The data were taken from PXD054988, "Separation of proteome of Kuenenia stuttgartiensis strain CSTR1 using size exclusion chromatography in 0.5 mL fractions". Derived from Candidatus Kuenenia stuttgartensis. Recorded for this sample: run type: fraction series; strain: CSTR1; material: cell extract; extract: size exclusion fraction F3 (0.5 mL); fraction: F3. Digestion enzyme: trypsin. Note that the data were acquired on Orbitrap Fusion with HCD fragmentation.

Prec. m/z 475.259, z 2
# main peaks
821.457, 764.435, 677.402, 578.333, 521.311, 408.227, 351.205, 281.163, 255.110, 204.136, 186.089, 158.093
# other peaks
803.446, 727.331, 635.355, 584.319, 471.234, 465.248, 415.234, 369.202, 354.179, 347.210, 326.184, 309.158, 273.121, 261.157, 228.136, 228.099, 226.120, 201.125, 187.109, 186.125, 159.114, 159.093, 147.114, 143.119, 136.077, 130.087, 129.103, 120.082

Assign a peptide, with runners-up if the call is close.
#1 [Carbamidomethyl]-AGSVGIGFGK (prob. 85%)
#2 none of these (prob. 15%)

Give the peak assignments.
120.082 = imm. F | 129.103 = y1-H2O | 130.087 = y1-NH3 | 147.114 = y1 | 158.093 = a2 | 186.089 = b2 | 186.125 = y2-H2O | 187.109 = y2-NH3 | 204.136 = y2 | 228.136 = int(GIG) | 255.110 = b3-H2O | 261.157 = y5²⁺ | 273.121 = b3 | 351.205 = y3 | 354.179 = b4-H2O | 408.227 = y4 | 521.311 = y5 | 578.333 = y6 | 677.402 = y7 | 764.435 = y8 | 803.446 = y9-H2O | 821.457 = y9

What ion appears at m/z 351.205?
m/z 351.205 is assigned as y3, that is, the last 3 residues (FGK), charge 1+.